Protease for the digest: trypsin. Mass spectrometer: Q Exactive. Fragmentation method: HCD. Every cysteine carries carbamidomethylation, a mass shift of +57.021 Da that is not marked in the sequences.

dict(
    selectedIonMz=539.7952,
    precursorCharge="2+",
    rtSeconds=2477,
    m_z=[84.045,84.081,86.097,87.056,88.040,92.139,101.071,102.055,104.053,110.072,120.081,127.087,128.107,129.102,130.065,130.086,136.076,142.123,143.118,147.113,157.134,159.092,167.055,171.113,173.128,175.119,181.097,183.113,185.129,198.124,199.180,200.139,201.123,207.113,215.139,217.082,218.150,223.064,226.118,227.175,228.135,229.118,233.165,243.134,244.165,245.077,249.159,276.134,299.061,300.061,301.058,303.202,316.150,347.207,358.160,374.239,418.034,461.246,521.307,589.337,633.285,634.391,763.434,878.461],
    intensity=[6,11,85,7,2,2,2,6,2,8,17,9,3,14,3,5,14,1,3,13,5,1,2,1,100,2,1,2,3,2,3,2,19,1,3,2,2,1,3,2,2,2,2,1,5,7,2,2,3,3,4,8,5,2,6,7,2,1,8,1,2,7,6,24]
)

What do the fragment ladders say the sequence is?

Precursor record: m/z 539.7952 | charge 2+ | neutral mass 1077.576 Da.

y series, reading in from the C-terminus, initial value water plus a proton (19.018):
y1 147.113: +128.095 = K
y? 303.202: +156.089 = a gap that fits R, or G + V (order open)
y? 374.239: +71.037 = A
y? 521.307: +147.068 = F
y? 634.391: +113.084 = L/I
y? 763.434: +129.043 = E
y? 878.461: +115.027 = D
How far from the last y ion to MH+? 200.12 = a gap that fits L/I + S, or T + V (order open)

The b ions, taken from the N-terminus, build up from a proton (1.007):
b2 201.123: +200.116 = a gap that fits L/I + S, or T + V (order open)
b3 316.150: +115.027 = D

Partial sequence: (200.116 Da)DELFA(156.089 Da)K. Mass does not tell L from I, so L stands for either.

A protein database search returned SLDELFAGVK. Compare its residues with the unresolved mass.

The gap of 200.116 is SL, calculated 200.116.
The gap of 156.089 is GV, calculated 156.090.
Whole peptide: calculated 1077.571 Da, measured 1077.576.

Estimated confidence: almost certain, 99%
Annotated peaks: 173.128 -> a2+, 86.097 -> imm(L/I), 878.461 -> y8+, 201.123 -> b2+, 120.081 -> imm(F), 129.102 -> y1-H2O+, 147.113 -> y1+, 84.081 -> imm(K-NH3), 521.307 -> y5+, 303.202 -> y3+, 634.391 -> y6+, 374.239 -> y4+, 245.077 -> DE internal, 763.434 -> y7+, 102.055 -> imm(E), 84.045 -> imm(E-H2O), 358.160 -> LDE internal, 316.150 -> b3+, 130.086 -> y1-NH3+, 215.139 -> EL-CO internal, 217.082 -> DE-CO internal, 229.118 -> LD internal, 276.134 -> FAG internal, 88.040 -> imm(D), 183.113 -> b2-H2O+, 228.135 -> AGV internal, 243.134 -> EL internal